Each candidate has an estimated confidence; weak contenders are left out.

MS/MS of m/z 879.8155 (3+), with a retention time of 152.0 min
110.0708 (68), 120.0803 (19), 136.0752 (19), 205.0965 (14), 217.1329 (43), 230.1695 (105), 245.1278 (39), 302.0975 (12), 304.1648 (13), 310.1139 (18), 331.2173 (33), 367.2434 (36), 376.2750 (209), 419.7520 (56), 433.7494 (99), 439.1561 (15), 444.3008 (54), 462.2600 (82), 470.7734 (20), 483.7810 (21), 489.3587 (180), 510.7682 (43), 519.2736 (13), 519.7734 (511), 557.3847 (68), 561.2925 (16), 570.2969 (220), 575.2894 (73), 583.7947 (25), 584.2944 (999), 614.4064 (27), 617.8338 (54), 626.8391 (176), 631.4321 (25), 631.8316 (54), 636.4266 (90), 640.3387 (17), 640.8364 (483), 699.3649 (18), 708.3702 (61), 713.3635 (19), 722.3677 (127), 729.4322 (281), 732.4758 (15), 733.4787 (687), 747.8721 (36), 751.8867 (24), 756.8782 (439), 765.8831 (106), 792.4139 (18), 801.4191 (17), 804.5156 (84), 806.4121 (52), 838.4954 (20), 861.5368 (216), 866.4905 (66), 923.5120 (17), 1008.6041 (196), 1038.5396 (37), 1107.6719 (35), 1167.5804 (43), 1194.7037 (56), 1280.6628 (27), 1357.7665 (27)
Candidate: [TMT6plex]-TLIGDHGDELYSVFGAPFLK[TMT6plex] (prob. 0.99)
Mods: a TMT 6/10/11-plex tag on the N-terminus and a TMT 6/10/11-plex tag on K20 | Chemical formula: C118[13C]8H191N25[15N]2O34 | Precursor mass error: -0.3 ppm | Measured neutral mass: 2636.425 Da | Order not shown by the fragments: none
Assignments: H immonium 110.07, F immonium 120.08, Y immonium 136.08, int(FG) 205.10, int(PF-CO) 217.13, tag ion 230.17, int(PF) 245.13, int(GDE) 302.10, int(VFG) 304.16, int(GDH) 310.11, b1 331.22, y4²⁺ 367.24, y1 376.28, b6²⁺ 433.75, int(HGDE) 439.16, b2 444.30, b7²⁺ 462.26, y2 489.36, b8-H2O²⁺ 510.77, b8²⁺ 519.77, b3 557.38, b9-H2O²⁺ 575.29, b9²⁺ 584.29, b4 614.41, b10-H2O²⁺ 631.83, y3 636.43, b10²⁺ 640.84, b11-H2O²⁺ 713.36, b11²⁺ 722.37, b5 729.43, y4 733.48, b12-H2O²⁺ 756.88, b12²⁺ 765.88, y5 804.52, b13-H2O²⁺ 806.41, a6 838.50, y6 861.54, b6 866.49, b7 923.51, y7 1008.60, b8 1038.54, y8 1107.67, b9 1167.58, y9 1194.70, b10 1280.66, y10 1357.77

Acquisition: The biological source of the sample is Felis catus. Sample conditions: material: kidney cortex. Proteolysis: trypsin. Measured on Orbitrap Fusion Lumos.